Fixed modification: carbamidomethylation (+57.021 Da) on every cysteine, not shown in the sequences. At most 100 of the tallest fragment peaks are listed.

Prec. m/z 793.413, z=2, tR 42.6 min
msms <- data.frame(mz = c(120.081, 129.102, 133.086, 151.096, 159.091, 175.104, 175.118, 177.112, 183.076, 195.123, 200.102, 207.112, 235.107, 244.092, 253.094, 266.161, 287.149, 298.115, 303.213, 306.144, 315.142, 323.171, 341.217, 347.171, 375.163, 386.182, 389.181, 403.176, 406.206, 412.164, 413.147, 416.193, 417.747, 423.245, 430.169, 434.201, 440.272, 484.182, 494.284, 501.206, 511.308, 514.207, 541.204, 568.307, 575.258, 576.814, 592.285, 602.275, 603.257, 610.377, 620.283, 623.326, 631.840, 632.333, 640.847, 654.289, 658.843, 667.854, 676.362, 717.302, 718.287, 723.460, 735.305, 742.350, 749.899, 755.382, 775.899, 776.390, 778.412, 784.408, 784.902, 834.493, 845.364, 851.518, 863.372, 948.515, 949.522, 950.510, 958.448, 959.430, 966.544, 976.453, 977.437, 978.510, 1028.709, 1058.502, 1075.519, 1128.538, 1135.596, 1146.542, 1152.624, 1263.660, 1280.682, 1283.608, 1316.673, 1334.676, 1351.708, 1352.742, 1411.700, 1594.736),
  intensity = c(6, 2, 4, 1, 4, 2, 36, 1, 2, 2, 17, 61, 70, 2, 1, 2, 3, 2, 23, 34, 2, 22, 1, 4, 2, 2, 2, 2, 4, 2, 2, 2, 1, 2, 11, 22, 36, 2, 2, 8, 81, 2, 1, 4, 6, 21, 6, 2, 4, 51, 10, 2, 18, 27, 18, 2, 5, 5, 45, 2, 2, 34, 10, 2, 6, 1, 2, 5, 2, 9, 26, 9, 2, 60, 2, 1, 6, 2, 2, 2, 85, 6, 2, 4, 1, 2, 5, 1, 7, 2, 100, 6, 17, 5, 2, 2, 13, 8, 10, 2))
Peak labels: 175.118 = y1 +R | 303.213 = y2 +K | 440.272 = y3 +H | 511.308 = y4 +A | 610.377 = y5 +V | 723.460 = y6 +L | 851.518 = y7 +Q | 966.544 = y8 +D | 1152.624 = y9 +W | 576.814 = y9^2+ | 1280.682 = y10 +Q | 640.847 = y10^2+ | 1351.708 = y11 +A | 676.362 = y11^2+ | 749.899 = y12^2+ +F | 235.107 = b2 +SF | 306.144 = b3 +A | 434.201 = b4 +Q | 620.283 = b5 +W | 735.305 = b6 +D | 863.372 = b7 +Q | 976.453 = b8 +L | 1075.519 = b9 +V | 1283.608 = b11 +AH | 1411.700 = b12 +K | 423.245 = y3-NH3 | 494.284 = y4-NH3 | 834.493 = y7-NH3 | 417.747 = y7-NH3^2+ | 949.522 = y8-NH3 | 1135.596 = y9-NH3 | 568.307 = y9-NH3^2+ | 1263.660 = y10-NH3 | 631.840 = y10-H2O^2+ | 632.333 = y10-NH3^2+ | 667.854 = y11-NH3^2+ | 416.193 = b4-H2O | 602.275 = b5-H2O | 603.257 = b5-NH3 | 717.302 = b6-H2O | 718.287 = b6-NH3 | 958.448 = b8-H2O | 959.430 = b8-NH3 | 1058.502 = b9-NH3 | 1128.538 = b10-H2O | 207.112 = a2 | 406.206 = a4 | 592.285 = a5 | 784.408 = prec-H2O^2+ | 784.902 = prec-NH3^2+ | 200.102 = AQ internal | 244.092 = DQ internal | 266.161 = HK internal | 287.149 = QW-CO internal | 315.142 = QW internal | 341.217 = QLV internal | 347.171 = FAQ internal | 386.182 = AQW internal | 430.169 = QWD internal | 501.206 = AQWD internal | 120.081 = Imm-F | 159.091 = Imm-W
Proposed sequence: SFAQWDQLVAHKR (99%)
Modifications: none | Molecular formula: C72H108N22O19 | Calculated mass: 1584.8161 Da | Explained intensity: 91% | Backbone bonds with an ion: 12 of 12 | Protein: DNA-binding protein REPIN1 (REPIN1, Q9BWE0) | Location: 185-197 | Organism: Homo sapiens | Order taken from the database: none

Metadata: The analysed material came from Homo sapiens. Peptides were produced with trypsin as the protease. Ions fragmented via HCD.